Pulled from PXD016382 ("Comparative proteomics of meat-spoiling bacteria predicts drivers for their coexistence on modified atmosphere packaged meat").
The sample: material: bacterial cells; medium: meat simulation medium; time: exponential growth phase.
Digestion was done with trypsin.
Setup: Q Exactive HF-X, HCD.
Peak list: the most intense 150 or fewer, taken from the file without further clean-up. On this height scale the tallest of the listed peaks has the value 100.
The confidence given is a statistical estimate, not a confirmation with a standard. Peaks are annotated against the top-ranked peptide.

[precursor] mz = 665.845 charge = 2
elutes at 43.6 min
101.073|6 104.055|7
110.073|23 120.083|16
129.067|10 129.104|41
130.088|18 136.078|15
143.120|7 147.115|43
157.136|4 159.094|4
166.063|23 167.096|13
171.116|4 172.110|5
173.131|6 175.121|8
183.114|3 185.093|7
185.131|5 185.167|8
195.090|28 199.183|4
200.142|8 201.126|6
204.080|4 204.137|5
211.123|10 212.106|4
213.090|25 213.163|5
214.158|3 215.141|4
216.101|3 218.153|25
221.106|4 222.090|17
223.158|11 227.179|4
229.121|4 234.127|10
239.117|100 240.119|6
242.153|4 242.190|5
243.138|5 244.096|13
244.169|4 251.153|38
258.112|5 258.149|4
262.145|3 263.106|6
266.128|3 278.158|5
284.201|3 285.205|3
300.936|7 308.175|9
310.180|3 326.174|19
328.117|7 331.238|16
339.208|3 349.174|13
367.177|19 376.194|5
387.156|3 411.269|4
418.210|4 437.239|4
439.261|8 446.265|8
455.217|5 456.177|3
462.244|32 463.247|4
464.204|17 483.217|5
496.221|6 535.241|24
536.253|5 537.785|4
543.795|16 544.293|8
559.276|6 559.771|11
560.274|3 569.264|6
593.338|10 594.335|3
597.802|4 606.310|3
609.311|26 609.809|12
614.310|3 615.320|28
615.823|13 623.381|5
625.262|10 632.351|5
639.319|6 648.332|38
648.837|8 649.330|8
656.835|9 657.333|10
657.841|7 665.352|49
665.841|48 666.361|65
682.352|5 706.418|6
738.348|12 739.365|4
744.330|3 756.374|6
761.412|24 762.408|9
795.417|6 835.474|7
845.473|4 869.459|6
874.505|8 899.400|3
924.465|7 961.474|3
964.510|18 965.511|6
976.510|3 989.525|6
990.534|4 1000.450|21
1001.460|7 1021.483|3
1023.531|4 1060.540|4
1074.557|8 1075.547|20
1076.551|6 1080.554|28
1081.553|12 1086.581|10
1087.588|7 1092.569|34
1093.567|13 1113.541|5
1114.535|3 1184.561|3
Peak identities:
y1 +K: 147.115
y2 +A: 218.153
y3 +I: 331.238
y4 +D: 446.265
y5 +F: 593.338
y6 +I: 706.418
y7 +E: 835.474
y8 +E: 964.510
y9 +Q: 1092.569
y10^2 +H: 615.320
b2 +TH: 239.117
b3 +Q: 367.177
b4 +E: 496.221
b5 +E: 625.262
b6 +I: 738.348
b8 +FD: 1000.450
b9 +I: 1113.541
y1-18: 129.104
y1-17: 130.088
y2-18: 200.142
y2-17: 201.126
y9-18: 1074.557
y9-17: 1075.547
y9-18^2: 537.785
y10-18^2: 606.310
b2-18: 221.106
a2: 211.123
precursor-18^2: 656.835
precursor-17^2: 657.333
precursor^2: 665.841
internal IFD: 376.194
internal QEE: 387.156
imm. Q: 101.073
imm. H: 110.073
imm. F: 120.083
b2 isotope: 240.119
y10^2 isotope: 615.823
precursor-17^2 isotope: 657.841
y8 isotope: 965.511
b8 isotope: 1001.460
y9-17 isotope: 1076.551
y9 isotope: 1093.567
b9 isotope: 1114.535
Proposed sequence: THQEEIFDIAK (99%)
Modified residues: none; Monoisotopic mass: 1329.6565 Da; Intensity explained: 40%; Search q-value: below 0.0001; Order not fixed by the main ion series: none
Likely also present: AGDPDILIANSDK (2+, m/z 664.85): b2 129.067, b3 244.096, y2 262.145, y3 349.174, b5 456.177, b6 569.264, b7 682.352